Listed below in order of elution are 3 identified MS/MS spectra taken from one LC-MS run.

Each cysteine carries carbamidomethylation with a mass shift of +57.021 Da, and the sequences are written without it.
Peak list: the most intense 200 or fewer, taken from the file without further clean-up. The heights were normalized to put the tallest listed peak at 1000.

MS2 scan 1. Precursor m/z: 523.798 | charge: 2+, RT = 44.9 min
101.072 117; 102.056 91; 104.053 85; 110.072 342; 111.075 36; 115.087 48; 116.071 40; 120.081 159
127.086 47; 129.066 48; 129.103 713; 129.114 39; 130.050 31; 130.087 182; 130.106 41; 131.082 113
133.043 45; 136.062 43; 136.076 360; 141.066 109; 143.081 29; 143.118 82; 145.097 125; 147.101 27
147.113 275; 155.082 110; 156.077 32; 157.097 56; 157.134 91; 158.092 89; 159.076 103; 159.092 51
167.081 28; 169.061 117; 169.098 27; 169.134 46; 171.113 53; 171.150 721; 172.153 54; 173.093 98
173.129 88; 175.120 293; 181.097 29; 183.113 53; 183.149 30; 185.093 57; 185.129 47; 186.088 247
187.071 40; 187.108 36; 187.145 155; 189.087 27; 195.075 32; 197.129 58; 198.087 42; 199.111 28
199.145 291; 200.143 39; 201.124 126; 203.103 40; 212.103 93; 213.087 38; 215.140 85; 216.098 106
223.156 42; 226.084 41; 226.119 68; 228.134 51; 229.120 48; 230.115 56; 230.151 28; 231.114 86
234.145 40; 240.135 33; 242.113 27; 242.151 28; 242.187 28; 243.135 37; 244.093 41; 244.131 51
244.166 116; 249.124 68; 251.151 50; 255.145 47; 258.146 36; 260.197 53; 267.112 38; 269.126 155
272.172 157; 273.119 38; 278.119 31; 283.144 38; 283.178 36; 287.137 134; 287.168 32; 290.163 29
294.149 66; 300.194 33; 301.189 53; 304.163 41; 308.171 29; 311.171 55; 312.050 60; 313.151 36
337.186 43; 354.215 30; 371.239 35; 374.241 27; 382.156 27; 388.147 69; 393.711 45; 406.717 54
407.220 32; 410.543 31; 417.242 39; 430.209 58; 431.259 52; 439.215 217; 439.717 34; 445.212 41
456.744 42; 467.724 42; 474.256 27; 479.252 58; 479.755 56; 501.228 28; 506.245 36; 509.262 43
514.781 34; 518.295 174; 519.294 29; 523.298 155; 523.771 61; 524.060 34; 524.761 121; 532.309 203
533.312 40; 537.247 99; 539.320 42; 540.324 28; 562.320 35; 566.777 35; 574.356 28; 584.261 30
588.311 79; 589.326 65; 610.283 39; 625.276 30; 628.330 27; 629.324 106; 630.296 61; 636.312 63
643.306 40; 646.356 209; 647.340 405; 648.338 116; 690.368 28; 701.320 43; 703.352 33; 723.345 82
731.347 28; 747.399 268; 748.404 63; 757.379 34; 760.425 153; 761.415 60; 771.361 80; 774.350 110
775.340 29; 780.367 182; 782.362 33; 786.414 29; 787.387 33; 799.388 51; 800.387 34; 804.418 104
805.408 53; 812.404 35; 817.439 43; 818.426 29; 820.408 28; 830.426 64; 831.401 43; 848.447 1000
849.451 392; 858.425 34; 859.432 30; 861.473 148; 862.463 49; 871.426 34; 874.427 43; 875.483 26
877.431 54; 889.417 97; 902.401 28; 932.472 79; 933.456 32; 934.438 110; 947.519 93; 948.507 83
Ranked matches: {"VVTTQTLER": "firm, 99%"}
Theoretical neutral mass: 1045.5768 Da; Bond coverage: 8 of 8; Precursor neutral mass: 1045.581 Da; Specificity: one end was not made by the enzyme
Peak identities:
mz,ion
101.072,Q immonium
102.056,E immonium
129.114,R immonium
158.092,y1-NH3
171.150,a2
172.153,a2 isotope
175.120,y1
199.145,b2
287.137,y2-NH3
300.194,b3
304.163,y2
417.242,y3
474.256,y8^2
518.295,y4
519.294,y4 isotope
629.324,y5-NH3
646.356,y5
747.399,y6
748.404,y6 isotope
830.426,y7-H2O
848.447,y7
849.451,y7 isotope
947.519,y8

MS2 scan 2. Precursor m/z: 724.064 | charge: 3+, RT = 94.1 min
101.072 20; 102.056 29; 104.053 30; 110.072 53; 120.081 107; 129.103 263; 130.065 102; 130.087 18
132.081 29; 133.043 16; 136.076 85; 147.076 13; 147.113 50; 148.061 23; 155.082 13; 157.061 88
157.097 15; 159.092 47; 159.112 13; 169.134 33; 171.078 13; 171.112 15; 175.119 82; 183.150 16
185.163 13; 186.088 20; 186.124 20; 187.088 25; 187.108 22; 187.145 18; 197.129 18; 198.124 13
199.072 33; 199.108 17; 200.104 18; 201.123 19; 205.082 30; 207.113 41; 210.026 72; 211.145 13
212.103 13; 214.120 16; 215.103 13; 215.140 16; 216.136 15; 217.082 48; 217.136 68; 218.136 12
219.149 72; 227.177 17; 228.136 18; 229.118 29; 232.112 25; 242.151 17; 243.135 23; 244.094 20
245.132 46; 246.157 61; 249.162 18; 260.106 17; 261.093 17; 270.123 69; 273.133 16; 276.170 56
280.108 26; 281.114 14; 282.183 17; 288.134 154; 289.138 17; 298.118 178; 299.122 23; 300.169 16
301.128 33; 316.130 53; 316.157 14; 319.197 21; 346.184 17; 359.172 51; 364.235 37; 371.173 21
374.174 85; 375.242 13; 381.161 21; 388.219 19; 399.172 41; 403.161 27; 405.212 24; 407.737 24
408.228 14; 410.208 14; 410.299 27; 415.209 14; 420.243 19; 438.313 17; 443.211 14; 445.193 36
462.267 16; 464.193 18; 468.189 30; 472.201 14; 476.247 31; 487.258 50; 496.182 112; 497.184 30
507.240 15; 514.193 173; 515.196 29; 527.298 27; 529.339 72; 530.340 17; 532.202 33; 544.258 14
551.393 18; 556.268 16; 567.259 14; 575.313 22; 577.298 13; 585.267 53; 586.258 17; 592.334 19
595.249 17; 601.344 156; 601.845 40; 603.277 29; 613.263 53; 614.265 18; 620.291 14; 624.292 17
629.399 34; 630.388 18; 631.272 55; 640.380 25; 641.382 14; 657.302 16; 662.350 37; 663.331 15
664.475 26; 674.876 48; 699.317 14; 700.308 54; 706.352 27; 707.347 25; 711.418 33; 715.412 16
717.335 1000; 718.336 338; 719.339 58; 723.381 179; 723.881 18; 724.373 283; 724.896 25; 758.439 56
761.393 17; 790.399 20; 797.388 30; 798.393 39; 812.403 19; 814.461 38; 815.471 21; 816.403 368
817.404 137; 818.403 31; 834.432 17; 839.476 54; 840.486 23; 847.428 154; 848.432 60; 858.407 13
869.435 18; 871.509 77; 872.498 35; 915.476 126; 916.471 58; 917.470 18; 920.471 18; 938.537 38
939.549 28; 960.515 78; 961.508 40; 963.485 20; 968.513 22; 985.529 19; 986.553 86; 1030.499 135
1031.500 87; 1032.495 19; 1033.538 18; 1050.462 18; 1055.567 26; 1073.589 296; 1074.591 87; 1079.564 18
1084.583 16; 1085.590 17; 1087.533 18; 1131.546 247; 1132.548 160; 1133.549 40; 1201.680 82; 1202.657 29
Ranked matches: {"LLHYLAQVM(+15.99)VNGPSTPLATK via the M+1 peak": "good, 90%"}
Theoretical neutral mass: 2168.1664 Da; Bond coverage: 14 of 19; Precursor neutral mass: 2169.170 Da (M+1 peak)
Peak identities:
mz,ion
101.072,Q immonium
104.053,M immonium
110.072,H immonium
129.103,y1-H2O
130.087,y1-NH3
136.076,Y immonium
147.113,y1
227.177,b2
319.197,y3
364.235,b3
407.737,y8^2
420.243,b7^2
527.298,b4
529.339,y5
530.340,y5 isotope
630.388,y6
640.380,b5
641.382,b5 isotope
711.418,b6
761.393,b14-H2O^2
814.461,y8
815.471,y8 isotope
839.476,b7
840.486,b7 isotope
938.537,b8
963.485,y18-NH3^2
968.513,y10-NH3
985.529,y10
1085.590,b9

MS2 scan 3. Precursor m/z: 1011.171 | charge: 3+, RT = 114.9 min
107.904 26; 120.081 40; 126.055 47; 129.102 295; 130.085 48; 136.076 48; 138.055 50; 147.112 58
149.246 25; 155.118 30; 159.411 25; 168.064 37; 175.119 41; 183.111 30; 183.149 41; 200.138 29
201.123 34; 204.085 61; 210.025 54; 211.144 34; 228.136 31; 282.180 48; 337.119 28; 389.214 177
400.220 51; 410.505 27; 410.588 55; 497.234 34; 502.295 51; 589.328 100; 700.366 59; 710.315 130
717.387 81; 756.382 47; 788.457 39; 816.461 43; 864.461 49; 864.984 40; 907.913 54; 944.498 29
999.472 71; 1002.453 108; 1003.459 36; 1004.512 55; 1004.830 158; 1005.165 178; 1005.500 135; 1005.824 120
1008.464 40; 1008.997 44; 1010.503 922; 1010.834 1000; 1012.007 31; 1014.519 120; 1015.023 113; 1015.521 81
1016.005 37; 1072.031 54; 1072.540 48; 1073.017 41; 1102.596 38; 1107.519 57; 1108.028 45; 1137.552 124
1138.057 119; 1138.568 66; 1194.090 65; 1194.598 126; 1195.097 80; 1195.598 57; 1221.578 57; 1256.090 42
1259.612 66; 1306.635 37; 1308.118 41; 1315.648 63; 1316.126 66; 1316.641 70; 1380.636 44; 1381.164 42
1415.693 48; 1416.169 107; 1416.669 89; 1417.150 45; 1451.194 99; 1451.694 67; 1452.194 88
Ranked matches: {"KAAENELMDANDRLNELSAQVQSLGGQK via the M+2 peak": "firm, 99%"}
Theoretical neutral mass: 3028.4884 Da; Bond coverage: 17 of 27; Precursor neutral mass: 3030.491 Da (M+2 peak)
Peak identities:
mz,ion
129.102,y1-H2O
130.085,y1-NH3
147.112,y1
183.111,b2-NH3
200.138,b2
201.123,internal-LS
389.214,y4
400.220,b4
497.234,b5-NH3
502.295,y5
589.328,y6
700.366,y7-NH3
717.387,y7
756.382,b7
816.461,y8
864.461,y16^2
907.913,b16^2
944.498,y9
999.472,b18-NH3^2
1002.453,b9
1003.459,b9 isotope
1004.512,precursor-H2O^3
1004.830,precursor-NH3^3
1005.165,precursor-NH3^3 isotope
1005.500,precursor-NH3^3 2nd isotope
1010.503,precursor^3
1010.834,precursor^3 isotope
1014.519,y19^2
1015.023,y19^2 isotope
1015.521,y19^2 2nd isotope
1072.031,y20^2
1072.540,y20^2 isotope
1102.596,y11
1107.519,b20^2
1108.028,b20^2 isotope
1137.552,y21^2
1138.057,y21^2 isotope
1138.568,y21^2 2nd isotope
1194.090,y22^2
1194.598,y22^2 isotope
1195.097,y22^2 2nd isotope
1195.598,y22^2 3rd isotope
1256.090,b23-NH3^2
1306.635,y24-H2O^2
1315.648,y24^2
1415.693,y26^2
1451.194,y27^2
1451.694,y27^2 isotope
1452.194,y27^2 2nd isotope

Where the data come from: Organism: Dreissena rostriformis bugensis. The sample: material: digestive gland. The peptides result from digestion with trypsin. Mass spectrometer: Q Exactive HF-X.